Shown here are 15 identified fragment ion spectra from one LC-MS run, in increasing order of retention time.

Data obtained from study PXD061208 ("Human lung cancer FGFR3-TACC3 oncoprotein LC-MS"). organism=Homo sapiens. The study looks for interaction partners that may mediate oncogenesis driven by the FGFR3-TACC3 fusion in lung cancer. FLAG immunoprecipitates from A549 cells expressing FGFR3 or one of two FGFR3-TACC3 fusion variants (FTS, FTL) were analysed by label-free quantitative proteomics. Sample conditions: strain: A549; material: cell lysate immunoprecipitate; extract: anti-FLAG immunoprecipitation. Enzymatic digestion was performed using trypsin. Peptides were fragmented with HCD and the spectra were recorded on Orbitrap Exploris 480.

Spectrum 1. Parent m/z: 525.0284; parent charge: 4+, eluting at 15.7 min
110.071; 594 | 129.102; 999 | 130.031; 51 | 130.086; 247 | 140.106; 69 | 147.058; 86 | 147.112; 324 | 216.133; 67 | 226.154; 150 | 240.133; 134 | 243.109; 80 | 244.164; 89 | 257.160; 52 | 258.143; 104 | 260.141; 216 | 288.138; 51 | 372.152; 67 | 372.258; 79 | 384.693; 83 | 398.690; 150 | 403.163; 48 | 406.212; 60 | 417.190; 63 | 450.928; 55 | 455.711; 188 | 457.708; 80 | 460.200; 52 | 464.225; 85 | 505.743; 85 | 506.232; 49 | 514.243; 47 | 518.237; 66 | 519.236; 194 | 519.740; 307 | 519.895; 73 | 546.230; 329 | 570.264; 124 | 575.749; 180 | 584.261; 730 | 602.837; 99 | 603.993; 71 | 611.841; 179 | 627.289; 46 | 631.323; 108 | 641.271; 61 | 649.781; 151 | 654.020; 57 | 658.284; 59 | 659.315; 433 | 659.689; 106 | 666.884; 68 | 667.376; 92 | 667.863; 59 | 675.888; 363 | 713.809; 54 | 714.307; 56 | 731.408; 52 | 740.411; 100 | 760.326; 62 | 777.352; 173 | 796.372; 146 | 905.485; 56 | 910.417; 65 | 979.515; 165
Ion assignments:
147.11 y1
372.26 y3
675.89 y11++
450.93 y11+++
740.41 y12++
905.49 y15++
603.99 y15+++
288.14 b2
403.16 b3
129.10 y1-H2O
130.09 y1-NH3
666.88 y11-H2O++
667.38 y11-NH3++
731.41 y12-H2O++
147.06 a1
260.14 a2
460.20 int(DSKE)
Proposed peptide: C[+71.0371]IDSKEPIERPEEKPKK, probable
Further peaks fit a co-eluting peptide: RMEELHNQEMQK [z=3] - y3 406.21, b3 417.19, b4 546.23, b5 659.32, y6 777.35, b6 796.37, b7 910.42

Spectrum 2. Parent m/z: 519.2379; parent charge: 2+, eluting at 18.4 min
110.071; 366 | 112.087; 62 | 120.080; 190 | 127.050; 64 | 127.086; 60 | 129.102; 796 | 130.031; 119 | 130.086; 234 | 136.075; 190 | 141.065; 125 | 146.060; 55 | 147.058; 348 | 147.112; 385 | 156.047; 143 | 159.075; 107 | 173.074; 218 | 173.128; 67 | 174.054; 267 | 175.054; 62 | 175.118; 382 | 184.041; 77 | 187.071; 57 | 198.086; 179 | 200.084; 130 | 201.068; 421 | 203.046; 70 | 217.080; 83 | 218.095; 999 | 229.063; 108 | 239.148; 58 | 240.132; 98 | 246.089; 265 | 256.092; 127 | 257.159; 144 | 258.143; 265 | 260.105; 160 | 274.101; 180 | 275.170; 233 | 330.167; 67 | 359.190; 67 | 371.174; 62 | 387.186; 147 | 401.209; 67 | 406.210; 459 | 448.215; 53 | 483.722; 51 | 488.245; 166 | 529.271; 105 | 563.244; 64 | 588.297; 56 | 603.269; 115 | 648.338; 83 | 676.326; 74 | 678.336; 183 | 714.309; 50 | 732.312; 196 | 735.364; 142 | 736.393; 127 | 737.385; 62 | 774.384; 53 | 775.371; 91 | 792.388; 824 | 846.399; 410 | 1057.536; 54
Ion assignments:
147.11 y1
275.17 y2
406.21 y3
648.34 y5
735.36 y6
792.39 y7
483.72 y8++
246.09 b2
129.10 y1-H2O
130.09 y1-NH3
257.16 y2-H2O
258.14 y2-NH3
774.38 y7-H2O
218.10 a2
256.09 int(GSE-H2O)
274.10 int(GSE)
330.17 int(SEI)
387.19 int(GSEI)
Proposed peptide: AC[+71.0371]GSEIMQK, probable

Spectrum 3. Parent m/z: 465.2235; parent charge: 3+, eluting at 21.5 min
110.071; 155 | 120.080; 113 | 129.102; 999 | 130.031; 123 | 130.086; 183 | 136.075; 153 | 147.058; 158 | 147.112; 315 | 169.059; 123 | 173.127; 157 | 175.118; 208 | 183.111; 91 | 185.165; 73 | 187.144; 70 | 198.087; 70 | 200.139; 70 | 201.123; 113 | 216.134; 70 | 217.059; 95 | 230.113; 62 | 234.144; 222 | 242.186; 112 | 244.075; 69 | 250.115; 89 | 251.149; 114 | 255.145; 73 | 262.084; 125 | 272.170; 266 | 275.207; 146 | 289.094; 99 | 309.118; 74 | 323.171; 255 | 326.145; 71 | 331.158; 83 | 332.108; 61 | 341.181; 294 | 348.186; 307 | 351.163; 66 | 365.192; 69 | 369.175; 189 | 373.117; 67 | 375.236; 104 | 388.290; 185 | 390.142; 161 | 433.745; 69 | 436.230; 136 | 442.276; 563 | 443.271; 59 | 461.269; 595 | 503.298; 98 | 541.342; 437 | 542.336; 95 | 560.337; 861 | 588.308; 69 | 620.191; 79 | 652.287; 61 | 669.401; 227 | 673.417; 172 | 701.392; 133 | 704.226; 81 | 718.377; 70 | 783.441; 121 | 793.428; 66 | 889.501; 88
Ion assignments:
147.11 y1
275.21 y2
388.29 y3
560.34 y5
673.42 y6
889.50 y8
289.09 b2
390.14 b3
620.19 b5
129.10 y1-H2O
130.09 y1-NH3
373.12 b3-NH3
147.06 a1
332.11 int(TDD)
Proposed peptide: C[+71.0371]NTDDTIGDLKK, probable
Further peaks fit a co-eluting peptide: M[+15.9949]NQVGIPR [z=2] - y1 175.12, b2 262.08, y2 272.17, y4 442.28, y5 541.34, y6 669.40, y7 783.44

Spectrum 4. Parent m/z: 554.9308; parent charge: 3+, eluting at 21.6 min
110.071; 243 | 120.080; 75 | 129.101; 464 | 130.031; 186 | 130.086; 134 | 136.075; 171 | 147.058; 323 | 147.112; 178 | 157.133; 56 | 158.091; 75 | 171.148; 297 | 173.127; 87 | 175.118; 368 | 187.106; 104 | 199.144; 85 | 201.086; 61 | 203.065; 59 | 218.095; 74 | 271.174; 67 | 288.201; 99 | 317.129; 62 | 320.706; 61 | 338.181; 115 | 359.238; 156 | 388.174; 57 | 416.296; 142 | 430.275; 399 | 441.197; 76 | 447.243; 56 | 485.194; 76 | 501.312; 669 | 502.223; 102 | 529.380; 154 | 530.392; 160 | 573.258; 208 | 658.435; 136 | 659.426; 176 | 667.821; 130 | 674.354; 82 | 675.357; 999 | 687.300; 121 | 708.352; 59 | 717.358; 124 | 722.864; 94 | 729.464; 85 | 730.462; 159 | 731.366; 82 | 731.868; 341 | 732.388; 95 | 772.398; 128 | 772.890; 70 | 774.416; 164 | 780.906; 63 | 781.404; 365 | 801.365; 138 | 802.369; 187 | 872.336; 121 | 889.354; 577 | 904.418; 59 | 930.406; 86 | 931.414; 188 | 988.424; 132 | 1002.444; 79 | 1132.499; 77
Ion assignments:
175.12 y1
288.20 y2
359.24 y3
430.28 y4
501.31 y5
675.36 y6
338.18 y6++
774.42 y7
502.22 b5
573.26 b6
687.30 b7
889.35 b9
988.42 b10
158.09 y1-NH3
271.17 y2-NH3
485.19 b5-NH3
872.34 b9-NH3
203.07 int(DS)
Proposed peptide: KGDSNANSDVC[+71.0371]AAALR, probable
Further peaks fit a co-eluting peptide: VVDRDSEEAEIIRK [z=3] - y1 147.11, b2 199.14, y3 416.30, y4 529.38, b7 801.37, b8 930.41

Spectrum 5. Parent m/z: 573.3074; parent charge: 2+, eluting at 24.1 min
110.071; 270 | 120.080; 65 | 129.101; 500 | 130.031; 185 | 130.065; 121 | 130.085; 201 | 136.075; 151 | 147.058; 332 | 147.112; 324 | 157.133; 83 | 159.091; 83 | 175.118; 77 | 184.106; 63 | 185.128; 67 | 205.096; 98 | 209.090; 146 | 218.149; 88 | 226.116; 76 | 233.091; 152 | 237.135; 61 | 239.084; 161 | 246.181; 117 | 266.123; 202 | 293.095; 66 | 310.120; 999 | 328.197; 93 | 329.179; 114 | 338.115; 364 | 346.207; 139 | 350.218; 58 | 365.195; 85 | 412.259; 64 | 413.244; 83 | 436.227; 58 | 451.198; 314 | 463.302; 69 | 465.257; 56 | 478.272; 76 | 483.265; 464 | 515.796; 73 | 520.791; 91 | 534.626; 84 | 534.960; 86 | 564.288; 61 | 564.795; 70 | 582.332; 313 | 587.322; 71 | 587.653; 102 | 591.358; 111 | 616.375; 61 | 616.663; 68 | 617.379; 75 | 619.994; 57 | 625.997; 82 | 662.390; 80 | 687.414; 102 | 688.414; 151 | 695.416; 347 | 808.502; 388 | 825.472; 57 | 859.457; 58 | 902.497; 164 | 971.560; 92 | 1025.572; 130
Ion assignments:
147.11 y1
218.15 y2
346.21 y3
483.27 y4
582.33 y5
695.42 y6
808.50 y7
971.56 y8
338.12 b2
451.20 b3
564.29 b4
129.10 y1-H2O
130.09 y1-NH3
328.20 y3-H2O
329.18 y3-NH3
465.26 y4-H2O
147.06 a1
310.12 a2
564.80 prec-NH3++
237.14 int(VH)
266.12 int(HQ)
350.22 int(LVH)
436.23 int(VHQA)
463.30 int(LLVH)
478.27 int(LVHQ)
110.07 imm. H
136.08 imm. Y
Proposed peptide: C[+71.0371]YLLVHQAK, probable

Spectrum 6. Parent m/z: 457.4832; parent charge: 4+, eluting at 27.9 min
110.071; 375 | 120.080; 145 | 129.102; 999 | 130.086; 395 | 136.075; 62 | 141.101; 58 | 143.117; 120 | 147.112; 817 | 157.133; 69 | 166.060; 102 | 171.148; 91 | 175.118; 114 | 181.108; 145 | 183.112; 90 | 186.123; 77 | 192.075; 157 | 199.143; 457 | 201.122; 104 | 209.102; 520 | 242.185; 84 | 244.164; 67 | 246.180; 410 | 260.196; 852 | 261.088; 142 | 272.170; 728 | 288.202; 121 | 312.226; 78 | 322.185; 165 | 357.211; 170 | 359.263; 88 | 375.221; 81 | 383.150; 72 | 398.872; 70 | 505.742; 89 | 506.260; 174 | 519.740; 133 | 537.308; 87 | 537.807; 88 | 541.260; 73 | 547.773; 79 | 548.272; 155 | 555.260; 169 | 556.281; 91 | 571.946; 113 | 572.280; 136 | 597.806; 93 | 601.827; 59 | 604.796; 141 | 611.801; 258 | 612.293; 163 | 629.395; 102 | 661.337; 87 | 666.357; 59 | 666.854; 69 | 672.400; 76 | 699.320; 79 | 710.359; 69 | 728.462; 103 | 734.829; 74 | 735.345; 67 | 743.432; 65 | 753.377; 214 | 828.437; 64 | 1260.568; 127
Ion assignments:
147.11 y1
246.18 y2
375.22 y3
506.26 y4
537.31 y9++
601.83 y10++
666.36 y11++
753.38 y12++
548.27 y13+++
571.95 y14+++
322.19 b3
547.77 b9++
611.80 b10++
661.34 b11++
129.10 y1-H2O
130.09 y1-NH3
357.21 y3-H2O
157.13 a2
383.15 int(AHC[+71.0371])
110.07 imm. H
537.81 y9++ M+1
572.28 y14+++ M+1
666.85 y11++ M+1
Proposed peptide: LAHC[+71.0371]EELRAQVMEVK, probable

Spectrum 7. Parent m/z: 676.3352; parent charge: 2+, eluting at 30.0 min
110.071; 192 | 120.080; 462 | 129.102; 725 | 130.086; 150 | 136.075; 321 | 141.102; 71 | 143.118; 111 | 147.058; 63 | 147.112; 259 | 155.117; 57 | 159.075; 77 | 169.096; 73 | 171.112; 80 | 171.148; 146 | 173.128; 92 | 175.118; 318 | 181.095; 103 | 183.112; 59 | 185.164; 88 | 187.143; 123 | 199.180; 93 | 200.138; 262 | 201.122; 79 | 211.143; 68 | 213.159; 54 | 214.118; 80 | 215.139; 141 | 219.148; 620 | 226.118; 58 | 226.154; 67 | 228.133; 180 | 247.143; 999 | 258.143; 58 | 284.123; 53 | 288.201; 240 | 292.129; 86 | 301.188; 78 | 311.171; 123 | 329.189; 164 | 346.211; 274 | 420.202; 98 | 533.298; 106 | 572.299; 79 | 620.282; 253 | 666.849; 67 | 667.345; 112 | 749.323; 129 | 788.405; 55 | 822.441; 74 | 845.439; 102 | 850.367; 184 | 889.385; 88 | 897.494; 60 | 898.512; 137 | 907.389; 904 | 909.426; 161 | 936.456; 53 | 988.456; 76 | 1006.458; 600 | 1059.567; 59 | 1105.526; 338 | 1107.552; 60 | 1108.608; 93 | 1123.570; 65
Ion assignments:
175.12 y1
420.20 y3
620.28 y5
749.32 y6
850.37 y7
907.39 y8
1006.46 y9
1105.53 y10
247.14 b2
346.21 b3
889.39 y8-H2O
988.46 y9-H2O
219.15 a2
159.08 int(GT)
258.14 int(VGT)
120.08 imm. F
Proposed peptide: VFVVGTEAEAC[+71.0371]R, probable

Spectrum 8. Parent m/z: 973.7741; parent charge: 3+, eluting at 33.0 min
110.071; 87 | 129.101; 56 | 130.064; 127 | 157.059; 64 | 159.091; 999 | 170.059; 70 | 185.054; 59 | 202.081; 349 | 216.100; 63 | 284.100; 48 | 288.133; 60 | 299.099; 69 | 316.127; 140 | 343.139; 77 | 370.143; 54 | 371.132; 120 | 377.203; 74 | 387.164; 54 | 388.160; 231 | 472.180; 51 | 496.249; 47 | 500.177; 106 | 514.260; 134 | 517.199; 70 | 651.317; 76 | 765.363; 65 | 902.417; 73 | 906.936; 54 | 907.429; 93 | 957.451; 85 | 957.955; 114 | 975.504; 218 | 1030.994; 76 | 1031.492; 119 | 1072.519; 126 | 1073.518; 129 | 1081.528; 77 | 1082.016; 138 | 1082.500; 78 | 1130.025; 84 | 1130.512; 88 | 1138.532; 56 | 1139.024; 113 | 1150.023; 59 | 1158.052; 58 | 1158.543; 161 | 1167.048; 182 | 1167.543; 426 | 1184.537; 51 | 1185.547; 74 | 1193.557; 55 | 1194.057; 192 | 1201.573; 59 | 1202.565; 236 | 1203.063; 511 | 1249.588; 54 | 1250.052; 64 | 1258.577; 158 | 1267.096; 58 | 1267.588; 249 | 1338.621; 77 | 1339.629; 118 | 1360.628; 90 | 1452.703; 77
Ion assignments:
377.20 y3
514.26 y4
651.32 y5
765.36 y6
902.42 y7
1072.52 y9
1201.57 y10
1338.62 y11
202.08 b2
388.16 b3
517.20 b4
129.10 y1-H2O
496.25 y4-H2O
1184.54 y10-NH3
1193.56 y21-NH3++
185.05 b2-NH3
370.14 b3-H2O
371.13 b3-NH3
500.18 b4-NH3
387.16 int(WEA)
110.07 imm. H
159.09 imm. W
1073.52 y9 M+1
1185.55 y10-NH3 M+1
1339.63 y11 M+1
Proposed peptide: SNWEAGNTFTC[+71.0371]SVLHEGLHNHHTEK, probable

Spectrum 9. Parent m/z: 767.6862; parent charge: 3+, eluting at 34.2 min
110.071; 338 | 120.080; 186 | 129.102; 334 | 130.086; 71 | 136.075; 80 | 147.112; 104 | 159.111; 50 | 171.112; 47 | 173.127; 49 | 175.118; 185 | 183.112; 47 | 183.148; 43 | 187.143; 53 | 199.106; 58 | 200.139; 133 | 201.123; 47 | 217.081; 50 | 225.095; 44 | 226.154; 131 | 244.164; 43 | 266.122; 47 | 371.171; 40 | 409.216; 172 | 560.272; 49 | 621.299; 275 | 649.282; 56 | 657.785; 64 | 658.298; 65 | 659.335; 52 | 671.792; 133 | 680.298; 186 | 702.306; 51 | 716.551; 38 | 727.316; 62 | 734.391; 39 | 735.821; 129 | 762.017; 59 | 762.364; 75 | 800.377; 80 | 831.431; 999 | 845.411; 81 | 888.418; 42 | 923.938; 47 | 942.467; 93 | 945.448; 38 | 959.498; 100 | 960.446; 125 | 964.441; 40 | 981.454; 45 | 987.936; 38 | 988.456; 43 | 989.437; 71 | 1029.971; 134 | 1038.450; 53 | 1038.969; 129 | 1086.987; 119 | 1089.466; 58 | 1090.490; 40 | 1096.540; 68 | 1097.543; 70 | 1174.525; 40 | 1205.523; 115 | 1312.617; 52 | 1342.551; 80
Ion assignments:
175.12 y1
409.22 y3
621.30 y5
734.39 y6
831.43 y7
959.50 y8
1096.54 y9
1312.62 y11
800.38 y13++
987.94 y16++
1038.45 y17++
1086.99 y18++
226.15 b2
702.31 b6
989.44 b8
1090.49 b9
1205.52 b10
1342.55 b11
671.79 b11++
735.82 b12++
942.47 y8-NH3
727.32 b12-NH3++
762.02 prec-NH3+++
171.11 int(PT-CO)
199.11 int(PT)
217.08 int(TD)
266.12 int(HQ)
110.07 imm. H
120.08 imm. F
1097.54 y9 M+1
Proposed peptide: KPTEDMC[+71.0371]LTDHQPLPDFSR, probable

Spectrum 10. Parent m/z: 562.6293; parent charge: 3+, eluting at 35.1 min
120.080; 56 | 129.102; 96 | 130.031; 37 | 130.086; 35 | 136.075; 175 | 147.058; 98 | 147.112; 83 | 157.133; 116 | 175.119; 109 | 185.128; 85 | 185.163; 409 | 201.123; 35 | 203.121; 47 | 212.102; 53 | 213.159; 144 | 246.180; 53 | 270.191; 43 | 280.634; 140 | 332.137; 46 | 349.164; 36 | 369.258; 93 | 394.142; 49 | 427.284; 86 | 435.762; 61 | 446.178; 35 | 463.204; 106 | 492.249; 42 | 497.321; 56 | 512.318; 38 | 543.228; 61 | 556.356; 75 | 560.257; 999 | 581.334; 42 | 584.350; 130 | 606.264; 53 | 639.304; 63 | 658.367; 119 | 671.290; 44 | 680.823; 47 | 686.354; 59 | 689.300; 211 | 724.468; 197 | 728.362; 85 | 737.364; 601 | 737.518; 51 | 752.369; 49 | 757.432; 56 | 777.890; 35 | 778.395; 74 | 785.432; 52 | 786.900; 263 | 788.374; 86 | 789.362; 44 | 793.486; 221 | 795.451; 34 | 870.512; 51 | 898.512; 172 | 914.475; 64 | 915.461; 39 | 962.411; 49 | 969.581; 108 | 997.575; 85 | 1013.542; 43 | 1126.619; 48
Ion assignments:
175.12 y1
349.16 y2
463.20 y3
560.26 y4
280.63 y4++
689.30 y5
788.37 y6
962.41 y7
680.82 y10++
737.36 y11++
786.90 y12++
213.16 b2
724.47 b6
898.51 b7
997.58 b8
1126.62 b9
332.14 y2-NH3
446.18 y3-NH3
543.23 y4-NH3
671.29 y5-H2O
728.36 y11-H2O++
777.89 y12-H2O++
185.16 a2
969.58 a8
212.10 int(PN)
270.19 int(LR)
369.26 int(VLR)
512.32 int(LRLE)
Proposed peptide: IVLRLEC[+71.0371]VEPNC[+71.0371]R, probable

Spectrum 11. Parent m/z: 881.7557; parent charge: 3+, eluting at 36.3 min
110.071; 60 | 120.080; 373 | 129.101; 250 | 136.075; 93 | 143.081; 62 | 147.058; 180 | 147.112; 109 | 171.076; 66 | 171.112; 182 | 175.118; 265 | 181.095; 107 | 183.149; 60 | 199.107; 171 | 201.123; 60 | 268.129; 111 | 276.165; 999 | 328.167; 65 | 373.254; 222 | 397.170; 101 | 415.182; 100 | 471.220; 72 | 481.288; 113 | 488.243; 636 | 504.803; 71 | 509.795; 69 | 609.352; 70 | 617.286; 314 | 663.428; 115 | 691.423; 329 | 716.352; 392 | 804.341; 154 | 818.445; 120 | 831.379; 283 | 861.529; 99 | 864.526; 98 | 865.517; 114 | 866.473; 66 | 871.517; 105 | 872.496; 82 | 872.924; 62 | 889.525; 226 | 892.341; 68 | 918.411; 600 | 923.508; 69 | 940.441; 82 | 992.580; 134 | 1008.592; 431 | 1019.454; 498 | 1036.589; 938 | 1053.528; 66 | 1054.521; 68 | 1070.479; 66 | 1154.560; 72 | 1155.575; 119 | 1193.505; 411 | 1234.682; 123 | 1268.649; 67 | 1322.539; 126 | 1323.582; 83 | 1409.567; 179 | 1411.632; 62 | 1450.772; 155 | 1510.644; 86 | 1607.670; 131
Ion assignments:
175.12 y1
276.17 y2
488.24 y4
617.29 y5
716.35 y6
831.38 y7
918.41 y8
1019.45 y9
1193.51 y10
1322.54 y11
1409.57 y12
1607.67 y14
804.34 y14++
171.11 b2
481.29 b5
691.42 b7
889.53 b9
1036.59 b10
1234.68 b12
1450.77 b14
471.22 y4-NH3
871.52 b9-H2O
872.50 b9-NH3
509.80 b10-H2O++
663.43 a7
861.53 a9
1008.59 a10
181.10 int(PT-H2O)
199.11 int(PT)
415.18 int(PTSE)
120.08 imm. F
Proposed peptide: LGPGRPLPTFPTSEC[+71.0371]TSDVEPDTR, probable

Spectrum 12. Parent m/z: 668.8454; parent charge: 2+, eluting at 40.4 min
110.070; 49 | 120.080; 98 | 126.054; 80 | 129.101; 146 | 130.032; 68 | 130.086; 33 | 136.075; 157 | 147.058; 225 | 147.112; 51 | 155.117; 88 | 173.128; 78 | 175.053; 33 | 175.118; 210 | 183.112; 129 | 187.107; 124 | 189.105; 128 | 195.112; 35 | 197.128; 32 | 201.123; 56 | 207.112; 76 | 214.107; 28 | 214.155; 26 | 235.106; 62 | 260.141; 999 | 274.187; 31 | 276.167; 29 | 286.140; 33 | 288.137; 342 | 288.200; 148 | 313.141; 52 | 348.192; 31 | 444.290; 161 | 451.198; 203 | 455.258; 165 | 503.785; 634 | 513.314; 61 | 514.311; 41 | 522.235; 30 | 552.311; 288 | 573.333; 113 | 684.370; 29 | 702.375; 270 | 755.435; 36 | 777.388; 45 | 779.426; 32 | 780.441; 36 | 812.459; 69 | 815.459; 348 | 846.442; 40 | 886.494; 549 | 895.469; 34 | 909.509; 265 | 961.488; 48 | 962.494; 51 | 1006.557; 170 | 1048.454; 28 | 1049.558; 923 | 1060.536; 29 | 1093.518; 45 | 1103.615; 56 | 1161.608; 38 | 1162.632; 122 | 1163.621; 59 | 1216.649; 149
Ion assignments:
175.12 y1
274.19 y2
444.29 y4
573.33 y5
702.38 y6
815.46 y7
886.49 y8
1049.56 y9
1162.63 y10
288.14 b2
451.20 b3
522.24 b4
684.37 y6-H2O
147.06 a1
260.14 a2
348.19 int(LYA)
136.08 imm. Y
Proposed peptide: C[+71.0371]LYALEEGIVR, probable
Further peaks fit a co-eluting peptide: SFPPPGPAEGLLR [z=2] - b2 235.11, y2 288.20, y7 755.44, y8 812.46, y9 909.51, y10 1006.56, y11 1103.62

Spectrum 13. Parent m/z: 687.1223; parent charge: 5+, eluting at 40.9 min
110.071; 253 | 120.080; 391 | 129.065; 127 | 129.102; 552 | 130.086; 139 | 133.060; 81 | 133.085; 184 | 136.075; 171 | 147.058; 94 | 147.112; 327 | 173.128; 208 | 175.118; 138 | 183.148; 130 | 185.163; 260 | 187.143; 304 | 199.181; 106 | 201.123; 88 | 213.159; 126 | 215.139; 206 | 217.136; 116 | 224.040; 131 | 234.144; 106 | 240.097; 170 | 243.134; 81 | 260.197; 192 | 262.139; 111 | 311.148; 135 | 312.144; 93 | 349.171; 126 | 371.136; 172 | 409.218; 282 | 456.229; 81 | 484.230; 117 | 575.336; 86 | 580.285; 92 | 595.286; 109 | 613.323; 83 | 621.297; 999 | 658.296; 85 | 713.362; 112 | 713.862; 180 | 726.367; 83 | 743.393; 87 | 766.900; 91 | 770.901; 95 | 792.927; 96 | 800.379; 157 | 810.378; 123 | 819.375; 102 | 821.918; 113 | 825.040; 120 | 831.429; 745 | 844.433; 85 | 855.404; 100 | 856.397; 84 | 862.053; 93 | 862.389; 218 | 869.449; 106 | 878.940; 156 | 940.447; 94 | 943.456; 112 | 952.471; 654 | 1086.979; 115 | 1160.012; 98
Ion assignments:
175.12 y1
409.22 y3
621.30 y5
311.15 y5++
831.43 y7
713.36 y12++
800.38 y13++
1086.98 y18++
810.38 y20+++
825.04 b20+++
240.10 b2-NH3
371.14 b3-NH3
1160.01 b19-NH3++
110.07 imm. H
120.08 imm. F
713.86 y12++ M+1
Proposed peptide: QQMILEEMKKPTEDMC[+71.0371]LTDHQPLPDFSR, probable

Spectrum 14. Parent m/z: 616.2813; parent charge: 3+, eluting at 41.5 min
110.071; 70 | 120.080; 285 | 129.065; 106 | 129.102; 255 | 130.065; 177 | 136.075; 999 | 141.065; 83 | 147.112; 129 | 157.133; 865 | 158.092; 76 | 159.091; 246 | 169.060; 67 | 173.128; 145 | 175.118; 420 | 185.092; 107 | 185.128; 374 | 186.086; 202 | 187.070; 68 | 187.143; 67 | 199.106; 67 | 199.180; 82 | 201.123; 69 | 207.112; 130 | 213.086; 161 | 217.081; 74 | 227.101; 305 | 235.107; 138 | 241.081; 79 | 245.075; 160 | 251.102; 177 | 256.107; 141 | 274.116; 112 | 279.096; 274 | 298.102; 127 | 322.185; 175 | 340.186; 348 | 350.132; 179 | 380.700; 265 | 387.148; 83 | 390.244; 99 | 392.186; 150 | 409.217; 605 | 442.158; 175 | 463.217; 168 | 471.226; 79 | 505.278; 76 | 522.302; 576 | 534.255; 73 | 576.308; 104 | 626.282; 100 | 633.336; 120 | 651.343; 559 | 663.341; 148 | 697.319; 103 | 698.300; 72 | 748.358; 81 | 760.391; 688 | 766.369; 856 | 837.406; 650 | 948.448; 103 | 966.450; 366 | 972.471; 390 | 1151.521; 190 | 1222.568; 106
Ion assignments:
175.12 y1
390.24 y3
576.31 y5
663.34 y6
760.39 y7
380.70 y7++
972.47 y9
274.12 b2
158.09 y1-NH3
256.11 b2-H2O
387.15 b3-H2O
159.09 imm. W
Proposed peptide: WSMPELMPDPSADSKR, secure

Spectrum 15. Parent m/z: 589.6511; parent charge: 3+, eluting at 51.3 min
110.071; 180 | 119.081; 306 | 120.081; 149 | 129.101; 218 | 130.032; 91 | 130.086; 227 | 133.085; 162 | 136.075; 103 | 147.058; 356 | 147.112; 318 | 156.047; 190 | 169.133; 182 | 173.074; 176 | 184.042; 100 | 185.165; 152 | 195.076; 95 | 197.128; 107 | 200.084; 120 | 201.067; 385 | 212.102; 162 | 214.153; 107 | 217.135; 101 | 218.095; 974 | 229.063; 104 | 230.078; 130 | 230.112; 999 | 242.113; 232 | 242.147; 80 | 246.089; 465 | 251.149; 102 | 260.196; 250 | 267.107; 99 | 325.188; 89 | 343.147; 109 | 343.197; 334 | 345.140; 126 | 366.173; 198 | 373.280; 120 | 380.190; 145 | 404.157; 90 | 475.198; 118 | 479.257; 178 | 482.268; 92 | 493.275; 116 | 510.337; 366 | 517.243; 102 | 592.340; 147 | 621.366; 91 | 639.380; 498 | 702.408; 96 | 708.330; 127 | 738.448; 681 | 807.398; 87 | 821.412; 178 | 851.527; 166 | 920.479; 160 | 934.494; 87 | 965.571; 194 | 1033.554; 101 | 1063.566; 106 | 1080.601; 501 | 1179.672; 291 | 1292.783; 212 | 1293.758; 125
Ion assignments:
147.11 y1
260.20 y2
373.28 y3
510.34 y4
639.38 y5
738.45 y6
851.53 y7
965.57 y8
1080.60 y9
1179.67 y10
246.09 b2
475.20 b4
129.10 y1-H2O
130.09 y1-NH3
621.37 y5-H2O
1063.57 y9-NH3
218.10 a2
212.10 int(TQ-H2O)
214.15 int(QL-CO)
230.08 int(DN)
230.11 int(TQ)
242.15 int(QL)
251.15 int(HI)
267.11 int(EH)
325.19 int(TQL-H2O)
343.20 int(TQL)
366.17 int(VEH)
380.19 int(EHI)
404.16 int(C[+71.0371]TQ)
479.26 int(LVEH)
493.28 int(EHIL)
517.24 int(C[+71.0371]TQL)
110.07 imm. H
Proposed peptide: AC[+71.0371]TQLVDNLVEHILK, probable